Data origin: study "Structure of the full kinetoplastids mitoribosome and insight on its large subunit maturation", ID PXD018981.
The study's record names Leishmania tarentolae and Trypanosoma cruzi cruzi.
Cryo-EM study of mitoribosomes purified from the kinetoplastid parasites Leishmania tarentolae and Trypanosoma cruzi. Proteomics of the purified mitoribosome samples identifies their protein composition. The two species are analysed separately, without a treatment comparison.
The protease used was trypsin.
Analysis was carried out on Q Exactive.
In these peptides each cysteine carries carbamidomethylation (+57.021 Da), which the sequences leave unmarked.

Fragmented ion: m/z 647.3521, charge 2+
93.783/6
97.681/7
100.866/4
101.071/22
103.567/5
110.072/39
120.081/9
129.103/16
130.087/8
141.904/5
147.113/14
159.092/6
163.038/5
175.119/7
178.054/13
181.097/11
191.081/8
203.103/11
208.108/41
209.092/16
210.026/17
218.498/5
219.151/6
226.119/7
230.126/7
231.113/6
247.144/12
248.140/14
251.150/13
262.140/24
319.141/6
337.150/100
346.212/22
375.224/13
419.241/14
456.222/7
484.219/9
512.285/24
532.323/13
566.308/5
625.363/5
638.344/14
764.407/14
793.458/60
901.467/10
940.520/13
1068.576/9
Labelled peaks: b3-NH3 at 337.150, y7 at 793.458, b2-H2O at 208.108, H immonium at 110.072, y4 at 512.285, y2 at 262.140, a1 at 101.071, b2-NH3 at 209.092, y1-H2O at 129.103, parent-H2O^2 at 638.344, int(PAIH) at 419.241, y1 at 147.113, b7-H2O at 764.407, int(PAIHI) at 532.323, y8 at 940.520, int(IH) at 251.150, y3 at 375.224, b8-H2O at 901.467, F immonium at 120.081, b4-NH3 at 484.219, y9 at 1068.576, y1-NH3 at 130.087, b2 at 226.119, y5 at 625.363
Match: QPQFPAIHIDK (confidence 99%)
Modifications: none; Elemental formula: C60H92N16O16; Precursor mass error: +1.5 ppm; Intensity explained: 72%; Bond coverage: 8 of 10; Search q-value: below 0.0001; Protein's organism: Leishmania tarentolae; Order taken from the database: Q1-P2, P5-A6